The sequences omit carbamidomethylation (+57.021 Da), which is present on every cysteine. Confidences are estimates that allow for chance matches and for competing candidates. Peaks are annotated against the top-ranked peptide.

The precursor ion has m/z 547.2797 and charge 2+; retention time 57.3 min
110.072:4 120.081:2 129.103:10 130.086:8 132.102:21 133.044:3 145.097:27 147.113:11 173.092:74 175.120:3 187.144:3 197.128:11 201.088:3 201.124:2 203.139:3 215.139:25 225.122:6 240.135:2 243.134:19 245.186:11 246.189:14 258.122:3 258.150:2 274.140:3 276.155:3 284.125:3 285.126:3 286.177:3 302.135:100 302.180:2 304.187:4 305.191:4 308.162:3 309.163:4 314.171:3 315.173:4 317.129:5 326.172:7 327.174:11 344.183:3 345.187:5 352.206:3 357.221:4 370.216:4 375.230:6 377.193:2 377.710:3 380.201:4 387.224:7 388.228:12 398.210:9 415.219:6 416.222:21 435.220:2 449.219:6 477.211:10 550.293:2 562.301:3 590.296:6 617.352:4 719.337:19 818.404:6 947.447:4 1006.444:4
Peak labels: [(147.113, "y1 +K"), (276.155, "y2 +E"), (375.230, "y3 +V"), (617.352, "y5 +LE"), (377.710, "y6^2 +H"), (435.220, "y7^2 +D"), (225.122, "b2 +(pyro)-QI"), (477.211, "b4 +DH"), (590.296, "b5 +L"), (719.337, "b6 +E"), (818.404, "b7 +V"), (947.447, "b8 +E"), (129.103, "y1-H2O"), (130.086, "y1-NH3"), (197.128, "a2"), (562.301, "a5"), (110.072, "imm(H)")]
Ranked matches:
- (pyro)-QIDHLEVEK: firm
Molecular formula: C48H76N12O17
Share of listed intensity explained: 20%
Cleavages seen: 7 of 8
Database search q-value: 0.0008
Protein's organism: Danio rerio
Residues whose order the peaks leave open: Q1-I2

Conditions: The sample was taken from Danio rerio. The sample: material: gut; genotype: wild type. Enzymatic digestion was performed using trypsin. The fragmentation method was HCD, and the measurements were made on Orbitrap Exploris 480.